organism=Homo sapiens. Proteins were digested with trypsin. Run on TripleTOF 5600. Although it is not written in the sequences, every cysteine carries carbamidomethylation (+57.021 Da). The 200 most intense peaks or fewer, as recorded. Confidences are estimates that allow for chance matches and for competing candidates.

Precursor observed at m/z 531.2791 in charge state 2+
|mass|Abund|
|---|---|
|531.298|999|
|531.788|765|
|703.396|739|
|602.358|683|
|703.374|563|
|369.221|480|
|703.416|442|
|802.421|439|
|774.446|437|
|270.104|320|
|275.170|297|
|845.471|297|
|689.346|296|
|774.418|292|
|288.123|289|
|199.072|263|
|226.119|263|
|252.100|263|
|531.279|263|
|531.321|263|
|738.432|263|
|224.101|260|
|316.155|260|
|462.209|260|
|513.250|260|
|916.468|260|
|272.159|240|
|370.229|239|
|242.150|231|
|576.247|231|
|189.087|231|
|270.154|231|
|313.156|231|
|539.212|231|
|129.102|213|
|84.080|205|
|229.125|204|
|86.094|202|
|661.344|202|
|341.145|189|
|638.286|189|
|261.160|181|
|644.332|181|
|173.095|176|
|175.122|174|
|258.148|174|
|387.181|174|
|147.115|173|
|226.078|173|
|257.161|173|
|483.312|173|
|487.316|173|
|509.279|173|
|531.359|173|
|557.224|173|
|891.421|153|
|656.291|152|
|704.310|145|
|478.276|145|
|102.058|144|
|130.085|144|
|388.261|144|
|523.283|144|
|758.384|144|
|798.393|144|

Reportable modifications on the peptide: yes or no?
Negative.

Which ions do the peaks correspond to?
y1 = 147.115 | y2 = 275.170 | y3 = 388.261 | y4 = 487.316 | y5 = 602.358 | y6 = 703.396 | y7 = 774.446 | y8 = 845.471 | b3 = 288.123 | y1-18 = 129.102 | y1-17 = 130.085 | y2-17 = 258.148 | b2-18 = 199.072 | b3-18 = 270.104 | b4-18 = 341.145 | b6-18 = 557.224 | b7-18 = 656.291 | a1 = 102.058 | a2 = 189.087 | int. TDV = 316.155 | immonium K-17 = 84.080 | immonium L/I = 86.094

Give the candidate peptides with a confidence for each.
ESAATDVLQK
P(correct): 0.99

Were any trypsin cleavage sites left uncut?
There are none.